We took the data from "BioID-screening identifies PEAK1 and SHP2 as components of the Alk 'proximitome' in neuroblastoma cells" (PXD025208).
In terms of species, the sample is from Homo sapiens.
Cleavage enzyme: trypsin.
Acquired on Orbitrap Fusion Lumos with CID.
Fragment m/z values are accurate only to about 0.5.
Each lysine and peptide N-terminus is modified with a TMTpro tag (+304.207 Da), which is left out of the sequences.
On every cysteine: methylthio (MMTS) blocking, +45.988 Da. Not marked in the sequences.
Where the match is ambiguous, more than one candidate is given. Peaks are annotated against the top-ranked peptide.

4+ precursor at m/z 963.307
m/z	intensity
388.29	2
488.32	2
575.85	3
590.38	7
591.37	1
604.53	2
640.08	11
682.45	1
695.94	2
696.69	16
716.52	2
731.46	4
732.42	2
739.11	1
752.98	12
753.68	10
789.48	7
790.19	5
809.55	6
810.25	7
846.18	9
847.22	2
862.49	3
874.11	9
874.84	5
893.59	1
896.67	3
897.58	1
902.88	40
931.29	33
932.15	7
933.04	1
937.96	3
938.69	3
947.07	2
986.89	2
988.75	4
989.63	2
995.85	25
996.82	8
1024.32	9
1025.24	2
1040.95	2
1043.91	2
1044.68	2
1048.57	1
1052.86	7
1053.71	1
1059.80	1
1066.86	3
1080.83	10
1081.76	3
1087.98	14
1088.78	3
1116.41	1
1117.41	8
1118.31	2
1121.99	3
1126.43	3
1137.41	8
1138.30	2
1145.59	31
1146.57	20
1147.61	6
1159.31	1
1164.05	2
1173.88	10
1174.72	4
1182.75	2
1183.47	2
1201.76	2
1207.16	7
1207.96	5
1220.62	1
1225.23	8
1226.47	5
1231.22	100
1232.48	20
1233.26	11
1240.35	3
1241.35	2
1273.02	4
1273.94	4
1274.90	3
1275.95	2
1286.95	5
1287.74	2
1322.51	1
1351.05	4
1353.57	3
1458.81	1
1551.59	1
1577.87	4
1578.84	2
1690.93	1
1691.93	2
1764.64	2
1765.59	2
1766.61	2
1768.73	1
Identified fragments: 575.85 -> b5^2; 590.38 -> b3; 591.37 -> b3+i; 604.53 -> b6^2; 640.08 -> b7^2; 696.69 -> b8^2; 731.46 -> y7; 732.42 -> y7+i; 752.98 -> b9^2; 789.48 -> y11^2; 809.55 -> b10^2; 846.18 -> y12^2; 862.49 -> y8; 874.11 -> b11^2; 902.88 -> y13^2 or b17^3; 931.29 -> y14^2; 988.75 -> y15^2; 995.85 -> b13^2; 1024.32 -> b14^2; 1052.86 -> y16^2; 1080.83 -> b15^2; 1087.98 -> y24^3; 1117.41 -> y17^2; 1137.41 -> b16^2; 1145.59 -> y10; 1146.57 -> y10+i; 1173.88 -> y18^2; 1286.95 -> y20^2; 1351.05 -> y22^2; 1353.57 -> b17^2; 1577.87 -> y11; 1578.84 -> y11+i
Ranking:
1. GIDKQGALLLEQDGIIKPWMGGEISLR: almost certain
Modified residues: only the fixed ones; Calculated monoisotopic mass: 3849.2008 Da; Backbone bonds with an ion: 16 of 26; Source protein: Bifunctional ligase/repressor BirA (birA, P06709); Protein positions: 291-317; Species: Escherichia coli; Precursor neutral mass: 3849.199 Da; Order taken from the database: G1-D3, K4-Q5, P18-W19, G21-R27